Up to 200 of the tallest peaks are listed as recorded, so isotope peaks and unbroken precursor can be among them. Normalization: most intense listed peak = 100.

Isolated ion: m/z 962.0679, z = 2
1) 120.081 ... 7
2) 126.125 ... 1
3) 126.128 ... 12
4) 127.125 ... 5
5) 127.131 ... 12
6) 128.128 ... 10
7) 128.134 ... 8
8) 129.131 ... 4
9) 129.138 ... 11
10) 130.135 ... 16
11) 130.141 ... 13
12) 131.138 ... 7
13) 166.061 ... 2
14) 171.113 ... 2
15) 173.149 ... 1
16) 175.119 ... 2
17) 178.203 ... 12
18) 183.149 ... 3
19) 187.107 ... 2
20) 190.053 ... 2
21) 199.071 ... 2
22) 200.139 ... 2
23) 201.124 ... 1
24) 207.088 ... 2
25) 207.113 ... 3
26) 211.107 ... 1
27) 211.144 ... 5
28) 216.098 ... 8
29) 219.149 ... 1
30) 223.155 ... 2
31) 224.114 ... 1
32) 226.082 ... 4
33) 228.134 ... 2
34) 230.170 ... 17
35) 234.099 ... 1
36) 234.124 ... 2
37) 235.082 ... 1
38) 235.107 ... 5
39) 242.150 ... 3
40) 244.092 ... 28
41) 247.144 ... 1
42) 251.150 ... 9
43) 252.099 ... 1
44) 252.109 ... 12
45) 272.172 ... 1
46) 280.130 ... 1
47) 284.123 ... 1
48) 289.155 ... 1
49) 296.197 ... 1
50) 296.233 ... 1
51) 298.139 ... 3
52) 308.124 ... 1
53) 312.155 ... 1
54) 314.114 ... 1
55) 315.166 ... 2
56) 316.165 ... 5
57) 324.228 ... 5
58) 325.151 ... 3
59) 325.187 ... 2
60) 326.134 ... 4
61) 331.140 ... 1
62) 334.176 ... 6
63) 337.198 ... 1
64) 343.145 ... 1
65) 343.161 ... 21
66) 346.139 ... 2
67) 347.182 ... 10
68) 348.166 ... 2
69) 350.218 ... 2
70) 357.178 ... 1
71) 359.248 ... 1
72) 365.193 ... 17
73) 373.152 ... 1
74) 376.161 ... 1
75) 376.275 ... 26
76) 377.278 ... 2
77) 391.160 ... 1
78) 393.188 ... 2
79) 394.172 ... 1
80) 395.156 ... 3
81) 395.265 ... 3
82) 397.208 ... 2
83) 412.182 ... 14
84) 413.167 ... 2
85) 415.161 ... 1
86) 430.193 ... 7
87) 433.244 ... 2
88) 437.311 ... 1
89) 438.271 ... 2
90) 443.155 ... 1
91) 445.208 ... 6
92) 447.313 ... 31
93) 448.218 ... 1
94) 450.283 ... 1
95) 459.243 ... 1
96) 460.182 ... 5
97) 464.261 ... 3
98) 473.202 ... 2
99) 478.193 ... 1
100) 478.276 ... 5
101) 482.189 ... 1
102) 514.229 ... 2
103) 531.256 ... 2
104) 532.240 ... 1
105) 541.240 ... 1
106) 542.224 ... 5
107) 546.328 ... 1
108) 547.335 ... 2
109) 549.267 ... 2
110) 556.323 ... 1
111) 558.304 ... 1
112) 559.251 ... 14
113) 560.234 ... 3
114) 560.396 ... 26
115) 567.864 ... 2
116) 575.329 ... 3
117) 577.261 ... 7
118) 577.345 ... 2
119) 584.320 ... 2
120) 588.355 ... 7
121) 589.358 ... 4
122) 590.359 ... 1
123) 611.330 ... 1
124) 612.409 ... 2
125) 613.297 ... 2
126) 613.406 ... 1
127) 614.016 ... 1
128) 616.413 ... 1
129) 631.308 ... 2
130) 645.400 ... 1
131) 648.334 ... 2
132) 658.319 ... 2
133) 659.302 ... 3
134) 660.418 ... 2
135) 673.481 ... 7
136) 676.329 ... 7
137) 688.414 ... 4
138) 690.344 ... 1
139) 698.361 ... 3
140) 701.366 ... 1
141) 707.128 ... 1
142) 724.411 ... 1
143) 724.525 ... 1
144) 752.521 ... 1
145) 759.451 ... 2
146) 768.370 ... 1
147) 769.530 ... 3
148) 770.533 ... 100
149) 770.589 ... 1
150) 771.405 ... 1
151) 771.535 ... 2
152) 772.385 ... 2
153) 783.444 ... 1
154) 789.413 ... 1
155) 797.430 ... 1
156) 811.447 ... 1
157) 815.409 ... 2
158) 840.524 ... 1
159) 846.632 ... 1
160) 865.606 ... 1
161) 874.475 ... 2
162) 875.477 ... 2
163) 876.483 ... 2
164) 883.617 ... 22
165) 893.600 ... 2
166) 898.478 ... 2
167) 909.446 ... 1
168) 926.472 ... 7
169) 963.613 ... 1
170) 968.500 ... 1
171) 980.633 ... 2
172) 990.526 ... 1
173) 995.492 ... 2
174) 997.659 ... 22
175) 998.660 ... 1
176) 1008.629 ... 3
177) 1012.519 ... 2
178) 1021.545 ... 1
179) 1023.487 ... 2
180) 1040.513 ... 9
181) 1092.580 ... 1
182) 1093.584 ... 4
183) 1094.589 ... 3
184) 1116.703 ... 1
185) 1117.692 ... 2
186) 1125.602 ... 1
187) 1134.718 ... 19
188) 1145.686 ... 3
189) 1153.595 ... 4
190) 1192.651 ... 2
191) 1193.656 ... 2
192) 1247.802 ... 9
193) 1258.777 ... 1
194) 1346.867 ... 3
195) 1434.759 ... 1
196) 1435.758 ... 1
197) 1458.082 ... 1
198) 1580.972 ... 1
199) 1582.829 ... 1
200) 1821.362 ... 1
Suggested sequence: NEVSFVIHNLPIIAK[TMT6plex] (99%)
Mods: a TMT 6/10/11-plex tag on K15
Molecular formula: C87[13C]4H148N21[15N]O23
Error: +1.1 ppm
Share of listed intensity explained: 76%
Bond coverage: 13 of 14
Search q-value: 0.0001
Measured neutral mass: 1922.121 Da
Residues whose order the peaks leave open: N1-E2
Annotation: [(120.081, "imm. F"), (126.125, "reporter"), (126.128, "reporter"), (127.125, "reporter"), (127.131, "reporter"), (128.128, "reporter"), (128.134, "reporter"), (129.131, "reporter"), (129.138, "reporter"), (130.135, "reporter"), (130.141, "reporter"), (131.138, "reporter"), (183.149, "LP-CO internal"), (187.107, "VS internal"), (200.139, "NL-CO internal"), (207.113, "SF-CO internal"), (211.144, "LP internal"), (216.098, "a(2)"), (219.149, "FV-CO internal"), (223.155, "IH-CO internal"), (224.114, "HN-CO internal"), (226.082, "b(2)-H2O"), (228.134, "NL internal"), (230.170, "intact tag"), (235.107, "SF internal"), (244.092, "b(2)"), (247.144, "FV internal"), (251.150, "IH internal"), (252.109, "HN internal"), (315.166, "a(3)"), (316.165, "VSF-H2O internal"), (324.228, "LPI internal"), (325.151, "b(3)-H2O"), (325.187, "NLP internal"), (326.134, "b(3)-NH3"), (334.176, "VSF internal"), (343.161, "b(3)"), (350.218, "VIH internal"), (359.248, "y(1)-NH3"), (365.193, "IHN internal"), (376.275, "y(1)"), (377.278, "y(1) M+1"), (395.265, "PIIA internal"), (412.182, "b(4)-H2O"), (413.167, "b(4)-NH3"), (430.193, "b(4)"), (433.244, "VSFV internal"), (437.311, "LPII internal"), (438.271, "NLPI internal"), (447.313, "y(2)"), (464.261, "VIHN internal"), (478.276, "IHNL internal"), (549.267, "a(5)"), (559.251, "b(5)-H2O"), (560.234, "b(5)-NH3"), (560.396, "y(3)"), (567.864, "y(8)²⁺"), (577.261, "b(5)"), (648.334, "a(6)"), (658.319, "b(6)-H2O"), (659.302, "b(6)-NH3"), (673.481, "y(4)"), (676.329, "b(6)"), (770.533, "y(5)"), (771.405, "b(7)-H2O"), (771.535, "y(5) M+1"), (772.385, "b(7)-NH3"), (789.413, "b(7)"), (840.524, "y(13)²⁺"), (883.617, "y(6)"), (898.478, "a(8)"), (909.446, "b(8)-NH3"), (926.472, "b(8)"), (980.633, "y(7)-NH3"), (997.659, "y(7)"), (998.660, "y(7) M+1"), (1012.519, "a(9)"), (1023.487, "b(9)-NH3"), (1040.513, "b(9)"), (1117.692, "y(8)-NH3"), (1125.602, "a(10)"), (1134.718, "y(8)"), (1153.595, "b(10)"), (1247.802, "y(9)"), (1346.867, "y(10)"), (1580.972, "y(12)")]

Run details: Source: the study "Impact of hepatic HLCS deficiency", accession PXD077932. Derived from Mus musculus. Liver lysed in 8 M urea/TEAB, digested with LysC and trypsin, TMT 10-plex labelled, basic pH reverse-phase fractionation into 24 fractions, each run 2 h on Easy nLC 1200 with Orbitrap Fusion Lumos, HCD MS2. Sample conditions: run type: fraction series; material: liver; genotype: Hlcs floxed; time: 24 h fasted; tmt mix: eGFP-injected control and iCre-injected Hlcs liver knockout; fraction: 9. Proteolysis was carried out with trypsin. Acquisition details: instrument Orbitrap Fusion Lumos, fragmentation HCD.